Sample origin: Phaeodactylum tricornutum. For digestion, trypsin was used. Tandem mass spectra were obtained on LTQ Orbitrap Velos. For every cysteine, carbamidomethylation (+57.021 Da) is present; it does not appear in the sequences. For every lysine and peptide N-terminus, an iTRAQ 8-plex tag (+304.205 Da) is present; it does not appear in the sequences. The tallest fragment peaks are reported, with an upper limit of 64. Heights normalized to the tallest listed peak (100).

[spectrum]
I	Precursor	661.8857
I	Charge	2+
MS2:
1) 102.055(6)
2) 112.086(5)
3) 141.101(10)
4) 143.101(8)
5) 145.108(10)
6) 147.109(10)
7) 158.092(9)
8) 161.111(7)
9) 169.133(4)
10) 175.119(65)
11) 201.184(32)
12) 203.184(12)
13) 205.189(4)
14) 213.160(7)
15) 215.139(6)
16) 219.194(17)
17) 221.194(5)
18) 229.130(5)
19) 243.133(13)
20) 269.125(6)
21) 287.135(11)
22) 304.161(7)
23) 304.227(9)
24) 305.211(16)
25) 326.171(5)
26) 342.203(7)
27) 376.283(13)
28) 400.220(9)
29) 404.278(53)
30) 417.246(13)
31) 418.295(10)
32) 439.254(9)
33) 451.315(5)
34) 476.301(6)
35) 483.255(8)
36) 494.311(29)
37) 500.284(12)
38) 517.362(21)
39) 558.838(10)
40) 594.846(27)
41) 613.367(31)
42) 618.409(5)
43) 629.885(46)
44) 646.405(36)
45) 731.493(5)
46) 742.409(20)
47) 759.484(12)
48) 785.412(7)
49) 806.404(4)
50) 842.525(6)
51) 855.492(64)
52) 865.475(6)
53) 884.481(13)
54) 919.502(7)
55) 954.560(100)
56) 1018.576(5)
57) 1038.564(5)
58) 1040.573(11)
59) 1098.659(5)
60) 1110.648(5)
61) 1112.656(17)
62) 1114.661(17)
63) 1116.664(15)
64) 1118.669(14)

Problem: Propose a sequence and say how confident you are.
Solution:
  VLELM(ox)LER | 99%

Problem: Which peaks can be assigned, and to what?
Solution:
102.06	imm E
112.09	imm R-NH3
158.09	y1-NH3
175.12	y1
287.14	y2-NH3
304.16	y2
305.21	whole tag
376.28	a1
400.22	y3-NH3
404.28	b1
417.25	y3
500.28	y4-CH4SO
517.36	b2
613.37	y5-CH4SO
618.41	a3
629.89	prec-CH4SO++
646.41	b3
731.49	a4
742.41	y6-CH4SO
759.48	b4
806.40	y6
842.53	b5-CH4SO
855.49	y7-CH4SO
919.50	y7

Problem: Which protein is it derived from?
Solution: Pentacotripeptide-repeat region of PRORP domain-containing protein (PTTT1_LOCUS33289, A0A8J9X487), residues 298 to 305.

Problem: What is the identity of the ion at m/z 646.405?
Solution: For m/z 646.405, the assignment is b3: the first 3 residues (VLE), charge 1+.